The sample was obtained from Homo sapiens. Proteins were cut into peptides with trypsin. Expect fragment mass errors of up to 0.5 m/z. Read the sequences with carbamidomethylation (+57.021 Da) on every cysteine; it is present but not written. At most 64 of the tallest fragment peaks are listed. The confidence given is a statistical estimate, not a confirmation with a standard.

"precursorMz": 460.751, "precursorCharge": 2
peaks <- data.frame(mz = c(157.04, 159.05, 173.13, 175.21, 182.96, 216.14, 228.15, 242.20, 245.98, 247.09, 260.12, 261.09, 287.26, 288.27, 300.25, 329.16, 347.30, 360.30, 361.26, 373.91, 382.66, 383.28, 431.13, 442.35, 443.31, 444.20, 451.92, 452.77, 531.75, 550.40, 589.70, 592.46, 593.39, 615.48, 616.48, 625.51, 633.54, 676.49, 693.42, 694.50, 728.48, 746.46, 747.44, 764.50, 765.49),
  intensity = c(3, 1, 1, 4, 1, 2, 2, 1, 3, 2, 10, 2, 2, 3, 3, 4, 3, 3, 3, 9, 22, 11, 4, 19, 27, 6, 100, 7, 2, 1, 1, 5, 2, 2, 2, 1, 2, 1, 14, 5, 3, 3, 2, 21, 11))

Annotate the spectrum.
y1 175.21, y2 288.27, y4 592.46, y5 693.42, y5 2+ 347.30, y6 764.50, y6 2+ 382.66, b3 228.15, b4 329.16, b5 443.31, y6-H2O 2+ 373.91, b6-NH3 616.48, b7-H2O 728.48, parent-H2O 2+ 451.92, b5 isotope 444.20, y4 isotope 593.39, y5 isotope 694.50, y6 isotope 765.49

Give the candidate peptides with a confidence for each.
  GVATNW(+3.99)LR (0.90)

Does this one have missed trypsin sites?
No, none.

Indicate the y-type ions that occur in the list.
y1, y2, y4, y5 and y6.

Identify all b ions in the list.
b3, b4 and b5.